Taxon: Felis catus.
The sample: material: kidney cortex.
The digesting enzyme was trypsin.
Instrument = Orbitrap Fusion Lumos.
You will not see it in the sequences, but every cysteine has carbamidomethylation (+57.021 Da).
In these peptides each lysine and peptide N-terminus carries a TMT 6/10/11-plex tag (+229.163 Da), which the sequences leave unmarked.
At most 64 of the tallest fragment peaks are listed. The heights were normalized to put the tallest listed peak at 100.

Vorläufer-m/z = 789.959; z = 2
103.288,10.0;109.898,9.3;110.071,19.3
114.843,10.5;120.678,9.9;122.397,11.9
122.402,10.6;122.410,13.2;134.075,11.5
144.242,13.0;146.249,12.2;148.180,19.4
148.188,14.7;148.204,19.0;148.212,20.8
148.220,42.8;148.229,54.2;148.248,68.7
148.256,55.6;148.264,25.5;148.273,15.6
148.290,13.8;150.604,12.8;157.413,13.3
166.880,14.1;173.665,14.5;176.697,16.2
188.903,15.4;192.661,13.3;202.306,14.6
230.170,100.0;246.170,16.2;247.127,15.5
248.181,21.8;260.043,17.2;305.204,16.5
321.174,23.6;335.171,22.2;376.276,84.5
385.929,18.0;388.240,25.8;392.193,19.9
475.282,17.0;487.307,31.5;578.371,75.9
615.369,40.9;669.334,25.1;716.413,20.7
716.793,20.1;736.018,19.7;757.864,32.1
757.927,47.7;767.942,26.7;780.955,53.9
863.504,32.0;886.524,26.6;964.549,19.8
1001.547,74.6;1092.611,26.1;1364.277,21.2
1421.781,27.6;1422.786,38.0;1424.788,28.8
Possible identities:
  GTVQTGLDTTK	confident
Modifications: only the fixed ones | Formula: C62[13C]8H121N15[15N]2O23 | Cleavages seen: 7 of 10 | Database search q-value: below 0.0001 | From protein: Perilipin 4 (PLIN4, A0ABI8ARC9) | Order not shown by the fragments: G1-T2, G6-L7
Annotated peaks:
376.276 y1
578.371 y3
863.504 y6
964.549 y7
1092.611 y8
388.240 b2
487.307 b3
615.369 b4
716.413 b5
886.524 b7
1001.547 b8
780.955 prec-18^2
230.170 whole tag